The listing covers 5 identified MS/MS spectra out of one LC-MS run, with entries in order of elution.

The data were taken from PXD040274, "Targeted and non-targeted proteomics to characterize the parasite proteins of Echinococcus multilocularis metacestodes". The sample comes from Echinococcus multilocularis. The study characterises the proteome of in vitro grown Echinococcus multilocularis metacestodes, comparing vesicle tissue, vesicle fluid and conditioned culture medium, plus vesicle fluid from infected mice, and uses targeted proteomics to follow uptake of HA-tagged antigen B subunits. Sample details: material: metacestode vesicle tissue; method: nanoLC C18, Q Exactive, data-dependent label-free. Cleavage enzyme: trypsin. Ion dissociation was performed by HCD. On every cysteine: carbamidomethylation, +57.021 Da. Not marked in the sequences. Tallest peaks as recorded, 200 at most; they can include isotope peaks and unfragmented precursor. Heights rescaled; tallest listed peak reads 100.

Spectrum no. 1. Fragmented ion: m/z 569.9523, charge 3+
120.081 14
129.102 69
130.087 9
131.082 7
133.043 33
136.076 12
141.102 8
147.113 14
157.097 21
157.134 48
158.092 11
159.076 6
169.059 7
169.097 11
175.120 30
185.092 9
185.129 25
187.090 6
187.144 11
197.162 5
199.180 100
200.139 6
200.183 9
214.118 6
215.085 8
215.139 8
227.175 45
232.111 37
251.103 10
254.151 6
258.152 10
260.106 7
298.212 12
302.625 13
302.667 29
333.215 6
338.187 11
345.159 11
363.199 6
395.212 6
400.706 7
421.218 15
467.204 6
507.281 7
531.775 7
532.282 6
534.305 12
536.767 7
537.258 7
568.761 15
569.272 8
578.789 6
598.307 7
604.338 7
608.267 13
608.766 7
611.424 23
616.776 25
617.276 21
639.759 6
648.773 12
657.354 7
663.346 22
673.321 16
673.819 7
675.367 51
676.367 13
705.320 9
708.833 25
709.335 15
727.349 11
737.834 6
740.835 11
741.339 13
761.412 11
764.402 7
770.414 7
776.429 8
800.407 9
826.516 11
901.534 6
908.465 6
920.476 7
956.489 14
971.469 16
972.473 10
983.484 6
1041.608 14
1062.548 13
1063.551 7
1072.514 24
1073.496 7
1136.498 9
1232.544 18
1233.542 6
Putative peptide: ILALCTGNHELYM[+15.9949]R selected as M+1
Probability: 99%
Mods: oxidation on M13
Peak annotations: y1 (175.12) | y4 (598.31) | y5 (727.35) | y9 (1136.50) | y10(2+) (648.77) | y11(2+) (705.32) | y12(2+) (740.84) | b2 (227.18) | b3 (298.21) | y1-17 (158.09) | y3-64 (421.22) | y3-18 (467.20) | y4-64 (534.31) | y5-64 (663.35) | y6-64 (800.41) | y8-64 (971.47) | y9-64 (1072.51) | y10-64 (1232.54) | y10-64(2+) (616.78) | y10-18(2+) (639.76) | y11-64(2+) (673.32) | y12-64(2+) (708.83) | a2 (199.18) | internal ALC (345.16) | Imm-C(cam) (133.04) | Imm-Y (136.08) | a2 M+1 (200.18) | y10-64(2+) M+1 (617.28) | y11-64(2+) M+1 (673.82) | y12-64(2+) M+1 (709.34) | y12(2+) M+1 (741.34) | y8-64 M+1 (972.47) | y10-64 M+1 (1233.54)

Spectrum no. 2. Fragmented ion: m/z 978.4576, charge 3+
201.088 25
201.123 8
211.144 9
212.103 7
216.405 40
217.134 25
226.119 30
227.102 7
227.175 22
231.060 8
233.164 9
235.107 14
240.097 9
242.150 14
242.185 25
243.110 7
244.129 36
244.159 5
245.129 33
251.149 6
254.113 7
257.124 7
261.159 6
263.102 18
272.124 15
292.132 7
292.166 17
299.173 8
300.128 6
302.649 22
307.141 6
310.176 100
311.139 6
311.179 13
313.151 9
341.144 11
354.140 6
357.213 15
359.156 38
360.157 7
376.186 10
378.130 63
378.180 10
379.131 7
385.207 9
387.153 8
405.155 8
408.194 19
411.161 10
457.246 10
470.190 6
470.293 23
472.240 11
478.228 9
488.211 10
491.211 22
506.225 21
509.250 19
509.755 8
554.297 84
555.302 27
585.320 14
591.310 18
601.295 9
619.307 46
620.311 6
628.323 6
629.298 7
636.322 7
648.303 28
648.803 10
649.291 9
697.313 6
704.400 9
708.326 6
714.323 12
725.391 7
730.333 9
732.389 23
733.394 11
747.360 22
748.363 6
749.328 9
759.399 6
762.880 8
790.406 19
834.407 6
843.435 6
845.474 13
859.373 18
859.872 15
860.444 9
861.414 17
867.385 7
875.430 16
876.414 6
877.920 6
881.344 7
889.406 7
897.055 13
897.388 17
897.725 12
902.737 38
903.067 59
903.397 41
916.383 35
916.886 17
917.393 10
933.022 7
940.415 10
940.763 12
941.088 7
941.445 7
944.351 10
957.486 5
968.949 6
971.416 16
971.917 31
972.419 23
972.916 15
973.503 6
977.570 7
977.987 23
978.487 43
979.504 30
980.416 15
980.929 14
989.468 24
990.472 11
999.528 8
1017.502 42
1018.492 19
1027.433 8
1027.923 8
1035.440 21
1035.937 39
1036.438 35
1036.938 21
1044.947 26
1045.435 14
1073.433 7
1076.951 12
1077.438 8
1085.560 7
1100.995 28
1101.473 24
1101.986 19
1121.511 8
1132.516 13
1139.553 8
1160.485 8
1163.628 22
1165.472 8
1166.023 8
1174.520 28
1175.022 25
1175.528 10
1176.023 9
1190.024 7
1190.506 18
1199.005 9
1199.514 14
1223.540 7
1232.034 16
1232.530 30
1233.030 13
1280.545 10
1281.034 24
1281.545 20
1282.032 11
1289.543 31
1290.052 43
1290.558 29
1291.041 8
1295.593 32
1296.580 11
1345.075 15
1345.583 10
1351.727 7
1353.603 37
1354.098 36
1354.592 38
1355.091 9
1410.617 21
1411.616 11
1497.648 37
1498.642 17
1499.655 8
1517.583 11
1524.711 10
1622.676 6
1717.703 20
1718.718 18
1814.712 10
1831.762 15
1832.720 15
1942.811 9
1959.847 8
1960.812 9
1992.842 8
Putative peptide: IIKDDFLQQNGYSDYDRFCPFYK selected as M+1
Probability: 99%
Mods: only the fixed ones; Protein: H(+)-transporting two-sector ATPase (EmuJ_000183100, A0A087W0E8); Protein's organism: Echinococcus multilocularis
Peak annotations: y2 (310.18) | y3 (457.25) | y4 (554.30) | y5 (714.32) | y6 (861.41) | y7 (1017.50) | y7(2+) (509.25) | y8 (1132.52) | y9 (1295.59) | y9(2+) (648.30) | y10 (1410.62) | y11 (1497.65) | y11(2+) (749.33) | y13 (1717.70) | y13(2+) (859.37) | y14 (1831.76) | y14(2+) (916.38) | y15 (1959.85) | y15(2+) (980.42) | y17(2+) (1101.00) | y18(2+) (1174.52) | y19(2+) (1232.03) | y20(2+) (1289.54) | y21(2+) (1353.60) | y21(3+) (902.74) | b2 (227.18) | b4 (470.29) | b5 (585.32) | b6 (732.39) | b7 (845.47) | b19(2+) (1190.02) | y2-18 (292.17) | y5-17 (697.31) | y14-17 (1814.71) | y15-17 (1942.81) | y15-18(2+) (971.42) | y15-17(2+) (971.92) | y16-18(2+) (1035.44) | y16-17(2+) (1035.94) | y18-17(2+) (1166.02) | y19-17(2+) (1223.54) | y20-18(2+) (1280.55) | y20-17(2+) (1281.03) | y21-17(2+) (1345.08) | b11-17(2+) (628.32) | a6 (704.40) | internal PF-28 (217.13) | internal DD (231.06) | internal FL-28 (233.16) | internal DF-28 (235.11) | internal LQ (242.15) | internal IK (242.19) | internal QN (243.11) | internal KD (244.13) | internal PF (245.13) | internal QQ (257.12) | internal FL (261.16) | internal DF (263.10) | internal QNG (300.13) | internal FY (311.14) | internal IKD (357.21) | internal KDD (359.16) | internal DFL (376.19) | internal DDF (378.13) | internal FCP (405.16) | internal PFY (408.19) | internal IKDD (472.24) | internal DDFL (491.21) | internal KDDF (506.23) | y2 M+1 (311.18) | internal KDD M+1 (360.16) | internal DDF M+1 (379.13) | y7(2+) M+1 (509.76) | y4 M+1 (555.30) | y9(2+) M+1 (648.80) | b6 M+1 (733.39) | y13(2+) M+1 (859.87) | y21(3+) M+1 (903.07) | y21(3+) M+2 (903.40) | y14(2+) M+1 (916.89) | y14(2+) M+2 (917.39) | y15-17(2+) M+1 (972.42) | y15-17(2+) M+2 (972.92) | y16-17(2+) M+1 (1036.44) | y16-17(2+) M+2 (1036.94) | y18(2+) M+1 (1175.02) | y18(2+) M+2 (1175.53) | y18(2+) M+3 (1176.02) | y19(2+) M+1 (1232.53) | y19(2+) M+2 (1233.03) | y20-17(2+) M+1 (1281.55) | y20(2+) M+1 (1290.05) | y20(2+) M+2 (1290.56) | y21-17(2+) M+1 (1345.58) | y21(2+) M+1 (1354.10) | y21(2+) M+2 (1354.59) | y21(2+) M+3 (1355.09) | y10 M+1 (1411.62) | y11 M+1 (1498.64) | y11 M+2 (1499.66) | y13 M+1 (1718.72)

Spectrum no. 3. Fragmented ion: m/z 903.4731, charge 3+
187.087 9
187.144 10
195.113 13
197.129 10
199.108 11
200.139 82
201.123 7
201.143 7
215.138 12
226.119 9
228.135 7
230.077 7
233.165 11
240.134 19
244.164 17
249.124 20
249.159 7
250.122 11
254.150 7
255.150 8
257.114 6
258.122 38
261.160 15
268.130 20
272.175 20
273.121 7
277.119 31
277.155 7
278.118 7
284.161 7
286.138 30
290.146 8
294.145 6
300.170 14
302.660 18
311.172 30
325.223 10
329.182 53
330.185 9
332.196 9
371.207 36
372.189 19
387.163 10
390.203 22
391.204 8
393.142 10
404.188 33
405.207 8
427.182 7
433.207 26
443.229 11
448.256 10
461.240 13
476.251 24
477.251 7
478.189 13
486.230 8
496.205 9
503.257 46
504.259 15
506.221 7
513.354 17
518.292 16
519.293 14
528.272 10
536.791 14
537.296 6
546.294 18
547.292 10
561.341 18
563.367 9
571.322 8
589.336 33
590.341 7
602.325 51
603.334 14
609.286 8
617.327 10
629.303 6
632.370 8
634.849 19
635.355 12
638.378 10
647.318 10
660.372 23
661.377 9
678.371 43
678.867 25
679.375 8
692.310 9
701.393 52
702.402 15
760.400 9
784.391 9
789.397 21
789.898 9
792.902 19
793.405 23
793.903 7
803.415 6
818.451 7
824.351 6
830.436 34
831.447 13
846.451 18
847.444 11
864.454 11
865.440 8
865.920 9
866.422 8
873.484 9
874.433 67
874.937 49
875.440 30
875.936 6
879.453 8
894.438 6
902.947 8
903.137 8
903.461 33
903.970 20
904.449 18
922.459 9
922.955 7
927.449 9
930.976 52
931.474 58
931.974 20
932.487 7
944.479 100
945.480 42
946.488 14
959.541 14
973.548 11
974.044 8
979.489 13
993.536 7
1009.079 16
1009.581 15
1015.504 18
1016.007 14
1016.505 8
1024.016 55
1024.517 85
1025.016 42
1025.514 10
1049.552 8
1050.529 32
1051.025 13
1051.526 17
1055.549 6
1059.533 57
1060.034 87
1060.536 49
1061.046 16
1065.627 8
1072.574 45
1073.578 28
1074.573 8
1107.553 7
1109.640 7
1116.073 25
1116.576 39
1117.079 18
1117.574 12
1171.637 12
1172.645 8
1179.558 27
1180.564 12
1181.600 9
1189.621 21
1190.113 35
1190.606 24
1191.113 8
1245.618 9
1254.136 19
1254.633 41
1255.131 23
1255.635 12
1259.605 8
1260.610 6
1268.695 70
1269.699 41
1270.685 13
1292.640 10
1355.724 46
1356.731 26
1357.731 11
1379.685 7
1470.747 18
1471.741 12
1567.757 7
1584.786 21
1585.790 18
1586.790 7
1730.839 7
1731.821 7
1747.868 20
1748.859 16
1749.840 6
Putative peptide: AKEFLAWLYNDSPVKNEVVVNDR selected as M+2
Probability: 99%
Mods: none; Protein: alpha-L-fucosidase (A0A068Y6A2); Protein's organism: Echinococcus multilocularis
Peak annotations: y2 (290.15) | y3 (404.19) | y4 (503.26) | y5 (602.33) | y6 (701.39) | y7 (830.44) | y8 (944.48) | y9 (1072.57) | y9(2+) (536.79) | y10 (1171.64) | y11 (1268.70) | y11(2+) (634.85) | y12 (1355.72) | y12(2+) (678.37) | y13 (1470.75) | y14 (1584.79) | y14(2+) (792.90) | y15 (1747.87) | y15(2+) (874.43) | y16(2+) (930.98) | y17(2+) (1024.02) | y18(2+) (1059.53) | y19(2+) (1116.07) | y20(3+) (793.41) | y21(2+) (1254.14) | b2 (200.14) | b3 (329.18) | b4 (476.25) | b5 (589.34) | b6 (660.37) | b7 (846.45) | b8 (959.54) | y2-17 (273.12) | y3-17 (387.16) | y4-17 (486.23) | y8-17 (927.45) | y9-17 (1055.55) | y9-17(2+) (528.27) | y14-17 (1567.76) | y14-17(2+) (784.39) | y15-17 (1730.84) | y15-17(2+) (865.92) | y16-17(2+) (922.46) | y17-17(2+) (1015.50) | y18-18(2+) (1050.53) | y19-17(2+) (1107.55) | y21-17(2+) (1245.62) | b3-18 (311.17) | b5-18 (571.32) | a4 (448.26) | a5 (561.34) | a7 (818.45) | internal PV (197.13) | internal ND (230.08) | internal FL-28 (233.17) | internal EF-28 (249.12) | internal LY-28 (249.16) | internal AW (258.12) | internal FL (261.16) | internal WL-28 (272.18) | internal EF (277.12) | internal LY (277.16) | internal SPV (284.16) | internal WL (300.17) | internal PVK (325.22) | internal FLA (332.20) | internal LAW (371.21) | internal KNE (372.19) | internal EFL (390.20) | internal YND (393.14) | internal EFLA (461.24) | internal LYND (506.22) | b2 M+1 (201.14) | b3 M+1 (330.19) | internal EFL M+1 (391.20) | b4 M+1 (477.25) | y4 M+1 (504.26) | y9(2+) M+1 (537.30) | b5 M+1 (590.34) | y11(2+) M+1 (635.36) | b6 M+1 (661.38) | y12(2+) M+1 (678.87) | y12(2+) M+2 (679.38) | y6 M+1 (702.40) | y7 M+1 (831.45) | y15-17(2+) M+1 (866.42) | y15(2+) M+1 (874.94) | y15(2+) M+2 (875.44) | y15(2+) M+3 (875.94) | y16-17(2+) M+1 (922.96) | y16(2+) M+1 (931.47) | y16(2+) M+2 (931.97) | y8 M+1 (945.48) | y8 M+2 (946.49) | y17-17(2+) M+1 (1016.01) | y17-17(2+) M+2 (1016.51) | y17(2+) M+1 (1024.52) | y17(2+) M+2 (1025.02) | y17(2+) M+3 (1025.51) | y18-18(2+) M+1 (1051.03) | y18-18(2+) M+2 (1051.53) | y18(2+) M+1 (1060.03) | y18(2+) M+2 (1060.54) | y18(2+) M+3 (1061.05) | y9 M+1 (1073.58) | y9 M+2 (1074.57) | y19(2+) M+1 (1116.58) | y19(2+) M+2 (1117.08) | y19(2+) M+3 (1117.57) | y10 M+1 (1172.65) | y21(2+) M+1 (1254.63) | y21(2+) M+2 (1255.13) | y21(2+) M+3 (1255.64) | y11 M+1 (1269.70) | y12 M+1 (1356.73) | y12 M+2 (1357.73) | y13 M+1 (1471.74) | y14 M+1 (1585.79) | y14 M+2 (1586.79) | y15 M+1 (1748.86)

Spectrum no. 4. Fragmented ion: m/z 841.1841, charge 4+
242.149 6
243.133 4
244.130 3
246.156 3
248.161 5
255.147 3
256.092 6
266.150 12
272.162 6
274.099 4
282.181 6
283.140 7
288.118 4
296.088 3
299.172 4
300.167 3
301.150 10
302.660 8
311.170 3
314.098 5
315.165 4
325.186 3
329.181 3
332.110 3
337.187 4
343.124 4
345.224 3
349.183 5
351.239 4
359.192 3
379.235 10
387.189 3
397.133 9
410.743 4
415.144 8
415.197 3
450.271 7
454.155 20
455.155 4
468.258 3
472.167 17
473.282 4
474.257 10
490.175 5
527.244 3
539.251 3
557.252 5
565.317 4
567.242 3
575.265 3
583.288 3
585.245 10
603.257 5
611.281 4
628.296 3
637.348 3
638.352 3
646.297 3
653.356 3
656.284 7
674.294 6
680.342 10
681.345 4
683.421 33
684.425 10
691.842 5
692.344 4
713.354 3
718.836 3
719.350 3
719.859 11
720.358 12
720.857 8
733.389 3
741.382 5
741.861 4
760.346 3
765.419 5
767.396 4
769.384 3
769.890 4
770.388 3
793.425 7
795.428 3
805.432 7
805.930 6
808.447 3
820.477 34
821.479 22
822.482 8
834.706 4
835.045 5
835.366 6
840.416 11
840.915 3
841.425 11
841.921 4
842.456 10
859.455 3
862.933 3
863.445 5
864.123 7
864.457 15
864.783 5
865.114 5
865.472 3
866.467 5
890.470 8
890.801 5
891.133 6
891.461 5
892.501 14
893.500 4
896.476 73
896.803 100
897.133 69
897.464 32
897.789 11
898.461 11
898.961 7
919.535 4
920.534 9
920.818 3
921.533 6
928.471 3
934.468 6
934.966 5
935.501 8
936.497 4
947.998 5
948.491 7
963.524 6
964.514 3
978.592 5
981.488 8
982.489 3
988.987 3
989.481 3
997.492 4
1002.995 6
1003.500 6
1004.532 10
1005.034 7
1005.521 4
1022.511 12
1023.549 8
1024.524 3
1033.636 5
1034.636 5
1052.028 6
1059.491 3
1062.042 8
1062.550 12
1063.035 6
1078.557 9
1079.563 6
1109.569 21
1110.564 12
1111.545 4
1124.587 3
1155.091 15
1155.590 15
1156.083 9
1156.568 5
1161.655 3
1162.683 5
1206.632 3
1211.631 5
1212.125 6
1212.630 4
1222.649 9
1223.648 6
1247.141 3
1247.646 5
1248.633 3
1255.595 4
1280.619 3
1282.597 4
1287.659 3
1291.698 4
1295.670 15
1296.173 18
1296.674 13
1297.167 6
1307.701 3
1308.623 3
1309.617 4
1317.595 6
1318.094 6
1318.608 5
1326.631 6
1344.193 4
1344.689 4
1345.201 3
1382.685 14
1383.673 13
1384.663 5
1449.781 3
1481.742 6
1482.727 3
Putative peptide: ESDTGLAPPALWDLVADKVCLSSDHPLQVAR selected as M+1
Probability: 90%
Mods: only the fixed ones; Protein: 26S proteasome regulatory subunit 7 (EmuJ_000119000, A0A087VYW8); Protein's organism: Echinococcus multilocularis
Peak annotations: y2 (246.16) | y3 (345.22) | y4 (473.28) | y6 (683.42) | y7 (820.48) | y7(2+) (410.74) | y8 (935.50) | y8(2+) (468.26) | y10 (1109.57) | y11 (1222.65) | y12 (1382.69) | y12(2+) (691.84) | y13 (1481.74) | y13(2+) (741.38) | y14(2+) (805.43) | y15(2+) (862.93) | y17(2+) (948.00) | y18(2+) (1004.53) | y19(2+) (1062.04) | y20(2+) (1155.09) | y21(2+) (1211.63) | y22(2+) (1247.14) | y23(2+) (1295.67) | y23(3+) (864.12) | y24(2+) (1344.19) | y24(3+) (896.48) | b3 (332.11) | b5 (490.18) | b6 (603.26) | b7 (674.29) | y9-17 (1005.52) | b3-18 (314.10) | b4-18 (415.14) | b5-18 (472.17) | b6-18 (585.25) | b7-18 (656.28) | b19-17(2+) (981.49) | a6 (575.27) | internal LQ (242.15) | internal DK (244.13) | internal APP (266.15) | internal TGL (272.16) | internal LAP (282.18) | internal QVA (299.17) | internal ADK (315.17) | internal APPA (337.19) | internal LAPP (379.24) | internal DTGL (387.19) | internal LWD (415.20) | internal PALWD (583.29) | internal PPALWD (680.34) | internal PPALWD M+1 (681.35) | y6 M+1 (684.43) | y12(2+) M+1 (692.34) | y14(2+) M+1 (805.93) | y7 M+1 (821.48) | y7 M+2 (822.48) | y23(3+) M+1 (864.46) | y24(3+) M+1 (896.80) | y24(3+) M+2 (897.13) | y24(3+) M+3 (897.46) | y8 M+1 (936.50) | y17(2+) M+1 (948.49) | y18(2+) M+1 (1005.03) | y19(2+) M+1 (1062.55) | y10 M+1 (1110.56) | y20(2+) M+1 (1155.59) | y20(2+) M+2 (1156.08) | y21(2+) M+1 (1212.13) | y21(2+) M+2 (1212.63) | y11 M+1 (1223.65) | y22(2+) M+1 (1247.65) | y23(2+) M+1 (1296.17) | y23(2+) M+2 (1296.67) | y23(2+) M+3 (1297.17) | y24(2+) M+1 (1344.69) | y24(2+) M+2 (1345.20)

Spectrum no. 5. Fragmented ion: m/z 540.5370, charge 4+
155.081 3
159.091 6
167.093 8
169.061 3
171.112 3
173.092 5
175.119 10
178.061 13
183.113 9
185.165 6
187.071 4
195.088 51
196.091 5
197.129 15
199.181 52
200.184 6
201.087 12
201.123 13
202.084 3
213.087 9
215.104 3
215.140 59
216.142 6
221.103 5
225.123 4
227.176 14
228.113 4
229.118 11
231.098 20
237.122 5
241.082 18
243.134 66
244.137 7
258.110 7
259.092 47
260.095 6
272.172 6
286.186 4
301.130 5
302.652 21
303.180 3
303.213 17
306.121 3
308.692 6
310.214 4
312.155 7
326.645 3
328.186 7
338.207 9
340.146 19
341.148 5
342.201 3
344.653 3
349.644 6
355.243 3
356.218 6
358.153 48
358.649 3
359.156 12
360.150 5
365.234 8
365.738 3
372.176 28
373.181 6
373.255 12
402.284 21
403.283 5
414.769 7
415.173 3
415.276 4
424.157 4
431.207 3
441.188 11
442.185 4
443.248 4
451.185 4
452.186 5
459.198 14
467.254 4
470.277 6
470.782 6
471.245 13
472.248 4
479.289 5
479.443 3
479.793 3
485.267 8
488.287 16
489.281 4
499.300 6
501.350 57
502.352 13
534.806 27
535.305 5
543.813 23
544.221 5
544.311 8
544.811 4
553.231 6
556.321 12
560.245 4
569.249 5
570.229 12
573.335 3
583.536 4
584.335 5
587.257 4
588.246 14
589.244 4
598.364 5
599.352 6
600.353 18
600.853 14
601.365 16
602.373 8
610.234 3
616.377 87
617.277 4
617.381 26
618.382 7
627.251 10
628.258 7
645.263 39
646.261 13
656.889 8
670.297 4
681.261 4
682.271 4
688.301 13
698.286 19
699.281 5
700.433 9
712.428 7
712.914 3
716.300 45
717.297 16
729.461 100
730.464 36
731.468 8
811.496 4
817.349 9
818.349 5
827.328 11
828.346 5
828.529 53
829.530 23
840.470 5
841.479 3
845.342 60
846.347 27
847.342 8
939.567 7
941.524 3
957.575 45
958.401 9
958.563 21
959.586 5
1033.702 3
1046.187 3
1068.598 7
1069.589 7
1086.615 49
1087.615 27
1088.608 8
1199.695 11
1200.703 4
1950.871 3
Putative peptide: GHYTEGAELIEEVLDVVRK selected as M+2
Probability: 99%
Mods: none; Protein: Tubulin beta-3 chain (TUB-3, Q9NFZ5); Protein's organism: Echinococcus multilocularis
Peak annotations: y2 (303.21) | y3 (402.28) | y4 (501.35) | y5 (616.38) | y5(2+) (308.69) | y6 (729.46) | y6(2+) (365.23) | y7 (828.53) | y7(2+) (414.77) | y8 (957.58) | y8(2+) (479.29) | y9 (1086.62) | y9(2+) (543.81) | y10 (1199.70) | y10(2+) (600.35) | y11(2+) (656.89) | b2 (195.09) | b3 (358.15) | b4 (459.20) | b5 (588.25) | b6 (645.26) | b7 (716.30) | b7(2+) (358.65) | b8 (845.34) | y2-17 (286.19) | y5-18 (598.36) | y5-17 (599.35) | y6-17 (712.43) | y7-17 (811.50) | y8-18 (939.57) | y8-17(2+) (470.78) | y9-18 (1068.60) | y9-17 (1069.59) | y9-18(2+) (534.81) | b4-18 (441.19) | b5-18 (570.23) | b6-18 (627.25) | b7-18 (698.29) | b7-18(2+) (349.64) | b8-18 (827.33) | a2 (167.09) | a5 (560.25) | a7 (688.30) | a8 (817.35) | internal EG-18 (169.06) | internal AE-28 (173.09) | internal EG (187.07) | internal LI-28 (199.18) | internal AE (201.09) | internal EV-28 (201.12) | internal TE-18 (213.09) | internal DV (215.10) | internal EL-28 (215.14) | internal EL-18 (225.12) | internal LI (227.18) | internal EV (229.12) | internal TE (231.10) | internal EE-18 (241.08) | internal EL (243.13) | internal EGA (258.11) | internal EE (259.09) | internal HY (301.13) | internal VLD (328.19) | internal ELI-18 (338.21) | internal EVL (342.20) | internal VVR (355.24) | internal ELI (356.22) | internal TEGA (359.16) | internal IEE (372.18) | internal YTEG (451.19) | internal IEEV (471.25) | b2 M+1 (196.09) | internal LI-28 M+1 (200.18) | internal EL-28 M+1 (216.14) | internal EL M+1 (244.14) | internal EE M+1 (260.10) | y6(2+) M+1 (365.74) | internal IEE M+1 (373.18) | y3 M+1 (403.28) | internal IEEV M+1 (472.25) | y8(2+) M+1 (479.79) | y4 M+1 (502.35) | y9-18(2+) M+1 (535.31) | y9(2+) M+1 (544.31) | y9(2+) M+2 (544.81) | b5 M+1 (589.24) | y10(2+) M+1 (600.85) | y5 M+1 (617.38) | y5 M+2 (618.38) | b6-18 M+1 (628.26) | b6 M+1 (646.26) | b7 M+1 (717.30) | y6 M+1 (730.46) | y6 M+2 (731.47) | a8 M+1 (818.35) | y7 M+1 (829.53) | b8 M+1 (846.35) | y9 M+1 (1087.62) | y10 M+1 (1200.70)